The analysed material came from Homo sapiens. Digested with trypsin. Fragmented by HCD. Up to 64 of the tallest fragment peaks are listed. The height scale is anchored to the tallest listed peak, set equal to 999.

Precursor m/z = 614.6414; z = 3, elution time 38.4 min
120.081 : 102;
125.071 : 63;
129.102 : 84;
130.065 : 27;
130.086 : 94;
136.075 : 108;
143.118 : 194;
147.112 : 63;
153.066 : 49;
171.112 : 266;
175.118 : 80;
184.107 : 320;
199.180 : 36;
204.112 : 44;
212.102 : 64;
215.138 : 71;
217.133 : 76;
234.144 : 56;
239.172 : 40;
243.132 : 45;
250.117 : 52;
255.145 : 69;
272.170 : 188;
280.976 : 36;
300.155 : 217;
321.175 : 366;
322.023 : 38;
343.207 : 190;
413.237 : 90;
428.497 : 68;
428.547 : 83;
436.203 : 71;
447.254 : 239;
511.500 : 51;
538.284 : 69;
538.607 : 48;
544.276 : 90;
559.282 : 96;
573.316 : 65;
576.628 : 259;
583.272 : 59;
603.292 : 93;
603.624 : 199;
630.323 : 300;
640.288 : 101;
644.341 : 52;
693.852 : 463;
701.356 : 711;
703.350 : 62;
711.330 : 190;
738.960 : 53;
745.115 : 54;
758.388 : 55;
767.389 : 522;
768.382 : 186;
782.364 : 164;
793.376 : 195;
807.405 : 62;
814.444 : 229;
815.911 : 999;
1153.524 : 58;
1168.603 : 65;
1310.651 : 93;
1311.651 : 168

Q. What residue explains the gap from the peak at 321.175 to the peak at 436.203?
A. It works out to 115.028, which fits aspartate (D) (residue mass 115.027).

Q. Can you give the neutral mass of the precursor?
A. First m/z − 1.00728, then × 3: 1840.902 Da.

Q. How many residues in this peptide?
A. Residues: 17.

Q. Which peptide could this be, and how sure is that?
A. NPPFTARIYAAGFDSSK 0.99

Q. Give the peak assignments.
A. 147.112 = y1, 234.144 = y2, 321.175 = y3, 436.203 = y4, 583.272 = y5, 640.288 = y6, 711.330 = y7, 782.364 = y8, 693.852 = y13²⁺, 767.389 = y14²⁺, 815.911 = y15²⁺, 544.276 = y15³⁺, 576.628 = y16³⁺, 212.102 = b2, 630.323 = b12²⁺, 129.102 = y1-H2O, 130.086 = y1-NH3, 758.388 = y14-H2O²⁺, 807.405 = y15-NH3²⁺, 184.107 = a2, 573.316 = int(PFTAR), 120.081 = imm F, 136.075 = imm Y